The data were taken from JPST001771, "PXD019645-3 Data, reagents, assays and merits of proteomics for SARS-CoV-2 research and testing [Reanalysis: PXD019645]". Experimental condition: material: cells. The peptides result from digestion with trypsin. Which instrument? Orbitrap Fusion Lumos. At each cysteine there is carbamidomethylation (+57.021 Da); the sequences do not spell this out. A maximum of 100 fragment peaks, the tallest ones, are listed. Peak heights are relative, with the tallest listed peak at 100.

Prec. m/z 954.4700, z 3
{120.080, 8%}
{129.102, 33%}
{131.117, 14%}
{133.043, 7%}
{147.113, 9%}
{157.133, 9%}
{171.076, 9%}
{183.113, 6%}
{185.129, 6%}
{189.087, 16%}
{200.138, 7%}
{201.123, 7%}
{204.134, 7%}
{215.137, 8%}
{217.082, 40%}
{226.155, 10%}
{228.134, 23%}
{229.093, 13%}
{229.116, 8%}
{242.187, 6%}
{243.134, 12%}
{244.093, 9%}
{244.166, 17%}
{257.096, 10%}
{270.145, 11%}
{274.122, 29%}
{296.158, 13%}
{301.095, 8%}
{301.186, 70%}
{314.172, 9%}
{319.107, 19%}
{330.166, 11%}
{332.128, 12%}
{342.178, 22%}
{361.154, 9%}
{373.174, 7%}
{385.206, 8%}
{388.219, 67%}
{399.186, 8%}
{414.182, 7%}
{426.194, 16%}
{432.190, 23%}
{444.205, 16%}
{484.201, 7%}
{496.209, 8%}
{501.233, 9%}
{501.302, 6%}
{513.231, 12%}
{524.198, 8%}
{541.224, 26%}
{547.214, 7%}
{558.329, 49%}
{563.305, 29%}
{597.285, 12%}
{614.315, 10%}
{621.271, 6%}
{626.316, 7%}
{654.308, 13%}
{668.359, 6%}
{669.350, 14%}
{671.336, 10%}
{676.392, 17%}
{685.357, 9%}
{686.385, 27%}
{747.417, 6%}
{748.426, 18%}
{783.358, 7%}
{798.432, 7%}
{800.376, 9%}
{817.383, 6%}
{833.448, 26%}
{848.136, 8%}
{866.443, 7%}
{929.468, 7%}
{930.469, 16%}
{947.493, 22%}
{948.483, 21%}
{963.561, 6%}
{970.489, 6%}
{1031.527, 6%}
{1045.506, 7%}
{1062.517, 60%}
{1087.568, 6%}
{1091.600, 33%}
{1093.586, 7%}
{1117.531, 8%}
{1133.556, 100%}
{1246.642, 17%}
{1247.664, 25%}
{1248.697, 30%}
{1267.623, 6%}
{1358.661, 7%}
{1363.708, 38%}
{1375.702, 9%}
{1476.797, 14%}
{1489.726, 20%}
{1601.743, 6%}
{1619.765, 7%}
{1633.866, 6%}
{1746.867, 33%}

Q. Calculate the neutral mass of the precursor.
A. A neutral mass of 2860.388 Da follows from (m/z − 1.00728) × 3.

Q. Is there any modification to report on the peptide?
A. Negative.

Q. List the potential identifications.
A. TDLNNLEMAIKEDQIADNFQGISGPK (99%)

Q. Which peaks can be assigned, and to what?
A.
- 1133.556: y11
- 301.186: y3
- 388.219: y4
- 1062.517: y10
- 558.329: y6
- 217.082: b2
- 129.102: y1-H2O
- 1746.867: y16
- 686.385: y7
- 833.448: y8
- 541.224: b5-NH3
- 228.134: LN internal
- 947.493: y9
- 342.178: LNN internal
- 1489.726: y14
- 244.166: y2
- 1246.642: y12
- 189.087: a2
- 930.469: y17++
- 426.194: b4-H2O
- 444.205: b4
- 669.350: y7-NH3
- 229.093: NN internal
- 654.308: b6-NH3
- 332.128: EMA internal
- 243.134: LE internal
- 330.166: b3
- 226.155: y2-H2O
- 671.336: b6
- 147.113: y1
- 244.093: DQ internal
- 501.233: KEDQ internal
- 800.376: b7
- 157.133: AI-CO internal
- 229.116: DL internal
- 215.137: LE-CO internal
- 120.080: immonium F
- 1045.506: y10-NH3
- 201.123: IS internal
- 373.174: KED internal
- 783.358: b7-NH3
- 200.138: LN-CO internal
- 242.187: IK internal
- 183.113: IS-H2O internal
- 1031.527: y19++
- 501.302: y5
- 1601.743: y15-NH3
- 185.129: AI internal

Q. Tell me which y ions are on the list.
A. y1, y2, y3, y4, y5, y6, y7, y8, y9, y10, y11, y12, y14, y16, y17 and y19.